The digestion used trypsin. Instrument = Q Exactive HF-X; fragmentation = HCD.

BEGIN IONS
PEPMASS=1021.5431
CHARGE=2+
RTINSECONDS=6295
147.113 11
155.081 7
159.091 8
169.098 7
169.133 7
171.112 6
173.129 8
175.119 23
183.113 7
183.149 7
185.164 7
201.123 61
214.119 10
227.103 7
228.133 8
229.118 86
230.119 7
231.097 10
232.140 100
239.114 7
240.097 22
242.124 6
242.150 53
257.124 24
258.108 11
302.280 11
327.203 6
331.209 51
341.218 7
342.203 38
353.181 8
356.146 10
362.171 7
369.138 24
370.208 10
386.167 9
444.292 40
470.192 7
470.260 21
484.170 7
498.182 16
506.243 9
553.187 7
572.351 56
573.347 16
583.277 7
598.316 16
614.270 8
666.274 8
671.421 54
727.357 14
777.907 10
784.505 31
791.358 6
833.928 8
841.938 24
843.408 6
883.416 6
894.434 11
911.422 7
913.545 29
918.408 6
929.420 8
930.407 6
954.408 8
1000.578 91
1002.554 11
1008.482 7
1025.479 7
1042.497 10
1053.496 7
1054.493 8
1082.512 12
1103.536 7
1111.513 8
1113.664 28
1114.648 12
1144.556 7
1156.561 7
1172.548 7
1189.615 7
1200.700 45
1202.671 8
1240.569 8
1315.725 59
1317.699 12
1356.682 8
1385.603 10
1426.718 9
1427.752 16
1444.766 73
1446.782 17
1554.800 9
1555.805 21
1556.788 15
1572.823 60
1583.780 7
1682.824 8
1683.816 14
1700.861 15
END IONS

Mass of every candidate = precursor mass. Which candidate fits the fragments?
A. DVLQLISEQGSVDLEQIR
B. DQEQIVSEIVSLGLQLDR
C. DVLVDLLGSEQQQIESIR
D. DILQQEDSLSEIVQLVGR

D, which is DILQQEDSLSEIVQLVGR.

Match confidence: very strong
Peak labels: {"175.119": "y(1)", "232.140": "y(2)", "331.209": "y(3)", "444.292": "y(4)", "572.351": "y(5)", "671.421": "y(6)", "784.505": "y(7)", "913.545": "y(8)", "1000.578": "y(9)", "1113.664": "y(10)", "1200.700": "y(11)", "1315.725": "y(12)", "1444.766": "y(13)", "1572.823": "y(14)", "1700.861": "y(15)", "229.118": "b(2)", "342.203": "b(3)", "470.260": "b(4)", "598.316": "b(5)", "727.357": "b(6)", "929.420": "b(8)", "1042.497": "b(9)", "1427.752": "y(13)-NH3", "1554.800": "y(14)-H2O", "1555.805": "y(14)-NH3", "777.907": "y(14)-H2O++", "841.938": "y(15)-H2O++", "1025.479": "b(9)-NH3", "1111.513": "b(10)-H2O", "1240.569": "b(11)-H2O", "201.123": "a(2)", "228.133": "internal-VQ", "240.097": "internal-QE-H2O", "242.150": "internal-LQ", "257.124": "internal-QQ", "258.108": "internal-QE", "341.218": "internal-IVQ", "370.208": "internal-LQQ", "386.167": "internal-QQE"}